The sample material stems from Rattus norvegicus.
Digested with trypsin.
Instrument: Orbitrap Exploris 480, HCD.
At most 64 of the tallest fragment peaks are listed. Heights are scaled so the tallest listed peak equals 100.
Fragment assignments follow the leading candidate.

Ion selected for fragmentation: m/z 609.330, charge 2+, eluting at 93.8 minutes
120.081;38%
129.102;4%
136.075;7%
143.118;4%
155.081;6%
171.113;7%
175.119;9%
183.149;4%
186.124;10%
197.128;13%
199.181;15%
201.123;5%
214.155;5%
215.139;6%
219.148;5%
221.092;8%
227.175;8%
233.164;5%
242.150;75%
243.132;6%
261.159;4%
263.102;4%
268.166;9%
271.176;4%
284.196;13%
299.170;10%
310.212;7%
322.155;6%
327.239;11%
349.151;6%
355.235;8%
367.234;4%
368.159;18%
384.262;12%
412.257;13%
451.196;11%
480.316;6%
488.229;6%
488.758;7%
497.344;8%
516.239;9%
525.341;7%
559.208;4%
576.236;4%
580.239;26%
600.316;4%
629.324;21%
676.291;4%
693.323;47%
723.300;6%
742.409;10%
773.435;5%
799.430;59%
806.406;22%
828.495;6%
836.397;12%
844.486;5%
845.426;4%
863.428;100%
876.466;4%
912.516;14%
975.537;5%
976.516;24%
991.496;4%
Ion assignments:
ion	m/z
GL-CO internal	143.118
GL internal	171.113
y1	175.119
LL-CO internal	199.181
a3	214.155
LE-CO internal	215.139
LL internal	227.175
b3	242.150
LE internal	243.132
GLL internal	284.196
y2	322.155
a4	327.239
b4	355.235
a5	384.262
b5	412.257
y3	451.196
y8++	488.758
a6	497.344
y4-CH4SO	516.239
b6	525.341
y4	580.239
y5-CH4SO	629.324
y5-NH3	676.291
y5	693.323
y6-CH4SO	742.409
y7-CH4SO	799.430
y6	806.406
y7-H2O	845.426
y7	863.428
y8-CH4SO	912.516
y8	976.516
First choice: AGLLGLLEEM(ox)R
How sure: 99%
Other candidates: none
PTMs: oxidation on M10
Matched intensity: 70%
Backbone bonds with an ion: 8 of 10
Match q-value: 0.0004
Measured neutral mass: 1216.645 Da